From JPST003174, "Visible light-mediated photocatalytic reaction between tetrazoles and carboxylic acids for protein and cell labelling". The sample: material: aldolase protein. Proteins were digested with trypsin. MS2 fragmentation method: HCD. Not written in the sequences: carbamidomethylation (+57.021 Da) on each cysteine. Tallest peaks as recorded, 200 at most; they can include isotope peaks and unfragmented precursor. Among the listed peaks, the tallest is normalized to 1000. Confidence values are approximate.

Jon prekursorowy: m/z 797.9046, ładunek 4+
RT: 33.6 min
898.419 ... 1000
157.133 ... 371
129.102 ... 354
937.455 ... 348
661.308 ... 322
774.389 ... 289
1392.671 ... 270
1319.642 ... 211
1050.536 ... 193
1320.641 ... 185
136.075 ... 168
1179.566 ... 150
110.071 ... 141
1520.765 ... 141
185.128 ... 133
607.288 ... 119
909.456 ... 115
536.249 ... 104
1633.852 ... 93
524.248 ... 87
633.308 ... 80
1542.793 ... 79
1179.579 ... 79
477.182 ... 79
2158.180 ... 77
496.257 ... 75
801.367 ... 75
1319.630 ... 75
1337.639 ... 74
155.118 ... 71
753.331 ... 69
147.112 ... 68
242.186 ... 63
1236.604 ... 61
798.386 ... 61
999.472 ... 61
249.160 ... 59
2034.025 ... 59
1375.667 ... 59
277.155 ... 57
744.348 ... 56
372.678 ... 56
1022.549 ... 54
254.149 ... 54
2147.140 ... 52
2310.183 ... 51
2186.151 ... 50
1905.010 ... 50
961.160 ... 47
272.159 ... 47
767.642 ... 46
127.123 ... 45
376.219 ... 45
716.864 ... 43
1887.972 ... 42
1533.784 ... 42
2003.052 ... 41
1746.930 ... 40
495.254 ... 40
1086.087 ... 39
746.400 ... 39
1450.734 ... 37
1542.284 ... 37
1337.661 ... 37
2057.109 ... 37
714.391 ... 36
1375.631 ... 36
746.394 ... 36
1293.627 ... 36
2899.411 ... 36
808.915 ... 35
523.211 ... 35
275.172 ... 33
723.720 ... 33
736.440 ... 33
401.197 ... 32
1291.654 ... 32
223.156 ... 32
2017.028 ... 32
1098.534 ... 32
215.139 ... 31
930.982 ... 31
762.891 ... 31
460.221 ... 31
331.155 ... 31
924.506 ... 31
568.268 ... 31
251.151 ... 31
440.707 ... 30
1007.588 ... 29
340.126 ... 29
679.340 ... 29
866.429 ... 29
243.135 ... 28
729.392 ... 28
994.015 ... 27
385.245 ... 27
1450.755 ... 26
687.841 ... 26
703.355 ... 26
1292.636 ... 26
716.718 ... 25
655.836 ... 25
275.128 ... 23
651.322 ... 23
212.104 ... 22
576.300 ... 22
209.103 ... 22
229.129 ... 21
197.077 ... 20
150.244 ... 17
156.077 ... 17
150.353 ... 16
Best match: no confident match
Neutral mass: 3187.589 Da